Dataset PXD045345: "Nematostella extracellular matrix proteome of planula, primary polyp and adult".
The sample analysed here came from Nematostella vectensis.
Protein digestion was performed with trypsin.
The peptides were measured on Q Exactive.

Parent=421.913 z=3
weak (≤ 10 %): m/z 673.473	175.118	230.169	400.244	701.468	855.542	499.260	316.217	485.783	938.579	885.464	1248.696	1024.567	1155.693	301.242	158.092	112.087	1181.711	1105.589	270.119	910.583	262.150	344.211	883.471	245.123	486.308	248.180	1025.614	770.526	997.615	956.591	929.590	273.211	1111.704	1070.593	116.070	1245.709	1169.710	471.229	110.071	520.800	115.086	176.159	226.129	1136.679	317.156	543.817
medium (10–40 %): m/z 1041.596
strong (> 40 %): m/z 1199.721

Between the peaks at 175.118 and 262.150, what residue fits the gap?
The match is serine (S): gap 87.032, residue mass 87.032.

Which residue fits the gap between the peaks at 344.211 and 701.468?
The residue mass of lysine (K) with a TMT 6/10/11-plex tag is 357.258, which matches the gap of 357.257.

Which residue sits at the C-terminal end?
Arginine (R)

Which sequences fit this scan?
[TMT6plex]-NK[TMT6plex]PGM[Oxidation]SR
Assignment confidence: 99%

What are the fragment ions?
112.087 = imm(R-NH3), 158.092 = y1-NH3, 175.118 = y1, 230.169 = whole tag, 245.123 = y2-NH3, 262.150 = y2, 316.217 = a1, 344.211 = b1, 499.260 = y5-CH4SO, 673.473 = a2, 701.468 = b2, 770.526 = a3, 855.542 = b4, 938.579 = b5-CH4SO, 1025.614 = b6-CH4SO

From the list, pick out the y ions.
y1 and y2.